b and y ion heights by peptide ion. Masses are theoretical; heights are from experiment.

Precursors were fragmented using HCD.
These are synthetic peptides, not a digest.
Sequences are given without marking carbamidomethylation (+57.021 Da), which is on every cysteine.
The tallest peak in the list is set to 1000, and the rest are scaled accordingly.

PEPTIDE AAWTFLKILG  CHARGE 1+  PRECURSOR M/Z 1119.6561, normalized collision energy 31
#1 302.207: 20 [y3]
#2 329.161: 130 [b3]
#3 430.208: 320 [b4]
#4 430.302: 240 [y4]
#5 543.386: 80 [y5]
#6 577.277: 390 [b5]
#7 690.361: 490 [b6]
#8 791.503: 20 [y7]
#9 818.456: 110 [b7]
#10 931.540: 1000 [b8]
#11 977.582: 10 [y8]
#12 1044.624: 280 [b9]

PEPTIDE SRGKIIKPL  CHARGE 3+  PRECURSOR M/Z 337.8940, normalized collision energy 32
#1 132.102: 30 [y1]
#2 215.132: 20 [b4(2+)]
#3 229.155: 1000 [y2]
#4 244.140: 140 [b2]
#5 271.674: 80 [b5(2+)]
#6 301.162: 80 [b3]
#7 328.216: 20 [b6(2+)]
#8 357.250: 140 [y3]
#9 392.264: 30 [b7(2+)]
#10 429.257: 610 [b4]
#11 470.334: 40 [y4]
#12 542.341: 130 [b5]
#13 655.425: 100 [b6]
#14 783.520: 40 [b7]

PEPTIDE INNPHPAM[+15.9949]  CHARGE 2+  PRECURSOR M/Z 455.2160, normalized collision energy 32
#1 166.053: 450 [y1]
#2 228.134: 570 [b2]
#3 237.090: 190 [y2]
#4 334.143: 1000 [y3]
#5 471.202: 280 [y4]
#6 568.255: 530 [y5]
#7 682.298: 160 [y6]
#8 796.341: 620 [y7]

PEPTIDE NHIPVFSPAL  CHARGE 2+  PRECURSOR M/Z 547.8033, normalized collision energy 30
#1 132.102: 110 [y1]
#2 203.139: 80 [y2]
#3 252.109: 370 [b2]
#4 300.192: 800 [y3]
#5 365.193: 1000 [b3]
#6 387.224: 180 [y4]
#7 398.211: 90 [b7(2+)]
#8 446.737: 70 [b8(2+)]
#9 462.246: 20 [b4]
#10 482.256: 20 [b9(2+)]
#11 561.314: 150 [b5]
#12 708.383: 160 [b6]
#13 730.413: 20 [y7]
#14 795.415: 420 [b7]
#15 963.505: 130 [b9]

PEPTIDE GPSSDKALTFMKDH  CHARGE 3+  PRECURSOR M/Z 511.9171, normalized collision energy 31
#1 155.081: 350 [b2]
#2 156.077: 440 [y1]
#3 242.114: 90 [b3]
#4 265.623: 50 [y4(2+)]
#5 271.104: 260 [y2]
#6 322.156: 10 [b7(2+)]
#7 339.157: 190 [y5(2+)]
#8 378.698: 20 [b8(2+)]
#9 389.681: 190 [y6(2+)]
#10 399.199: 240 [y3]
#11 429.222: 40 [b9(2+)]
#12 444.173: 40 [b5]
#13 446.223: 40 [y7(2+)]
#14 502.756: 10 [b10(2+)]
#15 530.239: 440 [y4]
#16 545.789: 130 [y9(2+)]
#17 568.276: 10 [b11(2+)]
#18 572.267: 50 [b6]
#19 603.303: 110 [y10(2+)]
#20 643.305: 210 [b7]
#21 646.819: 270 [y11(2+)]
#22 677.308: 430 [y5]
#23 689.837: 50 [b13(2+)]
#24 690.335: 1000 [y12(2+)]
#25 756.389: 150 [b8]
#26 778.355: 320 [y6]
#27 857.436: 110 [b9]
#28 891.439: 100 [y7]
#29 962.476: 100 [y8]
#30 1004.505: 30 [b10]

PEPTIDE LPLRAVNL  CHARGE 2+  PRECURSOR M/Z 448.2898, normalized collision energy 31
#1 132.102: 200 [y1]
#2 211.144: 90 [b2]
#3 246.145: 110 [y2]
#4 276.187: 10 [b5(2+)]
#5 325.721: 20 [b6(2+)]
#6 382.742: 40 [b7(2+)]
#7 391.748: 440 [y7(2+)]
#8 480.329: 60 [b4]
#9 551.366: 80 [b5]
#10 572.352: 170 [y5]
#11 650.435: 190 [b6]
#12 685.436: 610 [y6]
#13 764.478: 290 [b7]
#14 782.488: 1000 [y7]

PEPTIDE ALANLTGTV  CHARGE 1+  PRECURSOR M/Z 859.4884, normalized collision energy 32
#1 185.128: 510 [b2]
#2 219.134: 90 [y2]
#3 256.166: 340 [b3]
#4 370.208: 1000 [b4]
#5 377.203: 130 [y4]
#6 483.293: 690 [b5]
#7 490.287: 70 [y5]
#8 584.340: 230 [b6]
#9 641.362: 80 [b7]
#10 742.409: 90 [b8]